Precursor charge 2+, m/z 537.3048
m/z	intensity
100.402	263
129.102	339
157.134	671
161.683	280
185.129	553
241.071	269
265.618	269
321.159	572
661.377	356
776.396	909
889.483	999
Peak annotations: 321.159: y2, 661.377: y5, 776.396: y6, 889.483: y7, 185.129: b2, 129.102: y1-H2O, 157.134: a2
Proposed peptide: ALLDLNIC(+71.04)K - 0.75

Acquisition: This one is from Eubacterium maltosivorans. Conditions of this sample: material: cells; medium: basal medium with 2.5 g/L peptone and 2.5 g/L yeast extract; treatment: carnitine; dose: 20 mM; time: late exponential phase. Protease used: trypsin. For these measurements the instrument was Orbitrap Exploris 480 and fragmentation was done by HCD.